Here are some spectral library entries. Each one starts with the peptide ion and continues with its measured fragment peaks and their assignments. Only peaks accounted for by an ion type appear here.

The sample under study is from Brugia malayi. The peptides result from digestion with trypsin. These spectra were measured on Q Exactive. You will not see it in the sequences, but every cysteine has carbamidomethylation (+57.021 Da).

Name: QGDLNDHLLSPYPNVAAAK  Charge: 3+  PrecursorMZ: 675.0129
101.0710 18 a1
110.0712 93 immonium H
129.1019 25 y1-H2O
130.0859 13 y1-NH3
136.0753 20 immonium Y
147.1123 19 y1
157.0968 6 int. SP-CO
158.0918 5 a2
167.0808 10 int. SP-H2O
168.0761 7 b2-H2O
169.0603 9 b2-NH3
171.1123 5 int. VA
184.1075 11 int. PN-CO
185.0911 6 int. SP
186.0867 6 b2
186.1230 5 int. NV-CO
200.1385 5 y2-H2O
201.1228 10 y2-NH3
212.1022 69 int. PN
214.1178 7 int. NV
218.1493 17 y2
223.1546 5 int. HL-CO
225.0972 9 int. DH-CO
228.1333 11 int. LN
233.1276 36 int. PY-CO
251.1493 7 int. HL
253.0923 14 int. DH
261.1223 14 int. PY
283.1027 13 b3-H2O
284.0867 9 b3-NH3
289.1857 14 y3
311.1699 40 int. PNV
335.6964 25 y7++
360.2222 20 y4
366.1758 7 int. DHL
367.1346 9 int. NDH
381.6600 30 b7-H2O++
382.2068 20 int. PNVA
390.6660 7 b7++
438.2024 22 b8-H2O++
447.2078 12 b8++
453.2459 9 int. PNVAA
459.2903 8 y5
465.7539 31 y9++
480.2207 8 int. LNDH
494.7434 13 b9-H2O++
509.2697 15 y10++
510.2287 10 b5-H2O
524.2831 7 int. PNVAAA
538.2598 23 b10-H2O++
547.2646 9 b10++
571.2842 5 int. PYPNV
573.3324 9 y6
625.2543 25 b6-H2O
626.2436 8 b6-NH3
669.0068 51 precursor-H2O+++
670.3854 100 y7
762.3135 16 b7-H2O
763.2977 31 b7-NH3
780.3223 7 b7
833.4504 12 y8
876.3819 29 b8-NH3
930.5020 45 y9
947.9854 7 y18++
989.4661 16 b9-NH3
1017.5330 28 y10
1075.5040 6 b10-H2O
1076.4980 23 b10-NH3
1130.6169 14 y11
1336.6071 5 b12-NH3
Confidence: confident

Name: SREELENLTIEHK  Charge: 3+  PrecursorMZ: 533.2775
102.0551 44 immonium E
110.0713 100 immonium H
129.1020 36 y1-H2O
130.0861 13 y1-NH3
147.1126 12 y1
187.1434 15 int. LT-CO
197.1278 7 int. LT-H2O
200.1388 10 int. NL-CO
215.1382 8 int. LT
226.0815 5 int. EN-H2O
227.1131 20 b2-NH3
228.1336 5 int. NL
239.1129 3 int. EH-CO
243.1333 5 int. EL
244.0919 6 int. EN
244.1397 8 b2
249.0976 14 int. EH-H2O
263.6515 4 y4++
266.1602 21 y2-H2O
267.1078 17 int. EH
284.1711 40 y2
314.1758 9 y5++
345.1873 8 a3
356.1548 10 b3-NH3
370.7179 7 y6++
372.6783 6 b6++
373.1815 11 b3
380.1915 7 int. IEH
395.2029 17 y3-H2O
413.2119 15 y3
421.1870 4 b7-NH3++
427.7385 8 y7++
429.7009 9 b7++
474.2283 26 a4
485.1955 5 b4-NH3
486.2416 6 b8++
502.2240 81 b4
526.2975 31 y4
527.2681 12 precursor-H2O+++
527.6035 27 precursor-NH3+++
527.7592 4 b9-H2O++
528.2523 4 b9-NH3++
587.3111 16 a5
609.3326 5 y5-H2O
615.3071 42 b5
627.3435 58 y5
716.3528 14 a6
726.3552 4 b12++
740.4293 12 y6
744.3500 48 b6
830.3982 7 a7
837.4396 4 y7-NH3
840.3788 3 b7-H2O
841.3705 5 b7-NH3
854.4681 9 y7
858.3918 62 b7
943.4780 5 a8
971.4756 7 b8
Confidence: confident

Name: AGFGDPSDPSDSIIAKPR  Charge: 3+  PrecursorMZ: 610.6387
101.0710 4 a2
112.0867 2 immonium R-NH3
120.0805 100 immonium F
129.0656 4 b2
157.0965 8 int. PS-CO
158.0916 2 y1-NH3
167.0811 4 int. PS-H2O
173.0551 2 int. GD
173.1277 3 int. SI-CO
175.1182 7 y1
177.1016 13 int. GF-CO
185.0912 11 int. PS
200.1386 2 int. AK
201.1229 2 int. SI
203.0654 2 int. SD
205.0962 10 int. GF
213.0863 2 int. DP
248.1382 2 a3
255.1439 6 y2-NH3
262.1175 3 int. GFG
272.0856 2 int. SDS-H2O
272.1705 12 y2
276.1326 5 b3
282.1073 10 int. DPS-H2O
290.0972 1 int. SDS
292.6957 1 y5++
300.1175 20 int. DPS
305.1596 2 a4
320.1221 10 int. FGD
333.1546 3 b4
377.1437 4 int. GFGD
387.1484 5 int. SDPS
400.2633 5 y3
415.1438 2 int. DPSD
420.1859 2 a5
448.1804 11 b5
471.3018 15 y4
500.2320 2 int. PSDSI
542.3082 15 y10++
567.9501 6 y16+++
584.3846 14 y5
586.9582 2 y17+++
599.2291 2 int. PSDPSD
599.8219 4 y11++
604.6306 3 precursor-H2O+++
643.3367 4 y12++
682.8586 2 y13-H2O++
691.8633 41 y13++
697.4675 1 y6
749.3769 5 y14++
749.8790 5 y14++ iso1
777.8878 14 y15++
784.4996 10 y7
879.9309 1 y17++
899.5251 5 y8
986.5551 5 y9
1065.6021 2 y10-H2O
1083.6110 16 y10
1198.6290 3 y11
1285.6639 3 y12
Confidence: confident

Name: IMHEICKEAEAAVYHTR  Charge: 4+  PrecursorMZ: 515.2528
102.0549 14 immonium E
104.0528 6 immonium M
110.0712 100 immonium H
112.0867 3 immonium R-NH3
133.0428 9 immonium C(cam)
136.0752 28 immonium Y
173.0913 14 int. EA-CO
175.1183 21 y1
183.0757 6 int. EA-H2O
201.0864 17 int. EA
207.1152 7 y3++
217.1361 27 a2
221.1025 7 int. HT-H2O
239.1126 8 int. HT
241.1104 3 int. MH-CO
249.0962 4 int. HE-H2O
267.1077 23 int. HE
269.1054 18 int. MH
272.1229 8 int. AEA
273.1335 5 int. YH-CO
274.1204 3 int. IC
276.1652 14 y2
288.6468 13 y4++
289.1311 5 int. CK
301.1282 16 int. YH
338.1806 4 y5++
362.1814 9 int. HEI-H2O
380.1909 8 int. HEI
382.1888 14 b3
395.2154 5 y3-H2O
396.1973 6 y3-NH3
398.1478 12 int. MHE
409.2161 5 y7++
413.2237 32 y3
454.2198 20 y15++++
454.4709 17 y15++++ iso1
486.9805 9 y16++++
487.2312 5 y16++++ iso1
509.2578 6 y9++
510.7460 6 precursor-H2O++++
511.2305 9 b4
559.2596 4 y4-NH3
573.7768 6 y10++
576.2862 41 y4
605.2903 27 y15+++
605.6259 37 y15+++ iso1
624.3099 6 b5
648.9713 8 y16+++
675.3529 13 y5
692.3215 7 b12++
741.8520 4 b13++
746.3907 14 y6
817.4259 17 y7
946.4710 4 y8
1017.5040 4 y9
Confidence: confident

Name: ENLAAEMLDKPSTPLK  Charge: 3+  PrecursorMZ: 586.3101
102.0550 50 a1
104.0529 25 immonium M
115.0866 19 int. AA-CO
129.1020 79 y1-H2O
130.0860 31 y1-NH3
143.0812 26 int. AA
147.1123 43 y1
157.1332 24 int. LA-CO
167.0809 14 int. PS-H2O
173.0916 39 int. AE-CO
183.1487 18 int. PL-CO
185.0916 10 int. PS
185.1279 21 int. LA
200.1388 11 int. NL-CO
201.0864 39 int. AE
211.1435 16 int. PL
216.0973 12 a2
226.0817 57 b2-H2O
227.0658 9 b2-NH3
228.1341 6 int. NL
233.0947 11 int. EM-CO
244.0920 56 b2
244.1279 22 int. DK
260.1955 17 y2
261.0895 8 int. EM
272.1234 28 int. AAE
332.1253 13 int. AEM
339.1653 51 b3-H2O
357.1757 11 b3
357.2478 39 y3
383.1909 6 int. PSTP
385.7397 5 y7++
403.1631 5 int. AAEM
410.2028 16 b4-H2O
440.2854 5 y4-H2O
458.2949 6 y4
499.7960 9 y9++
565.3168 29 y10++
580.6365 5 precursor-NH3+++
620.8326 11 y11-H2O++
629.8370 29 y11++
642.3815 49 y6
665.3555 100 y12++
700.8740 98 y13++
770.4747 15 y7
885.5006 21 y8
998.5884 20 y9
1129.6180 5 y10
Confidence: confident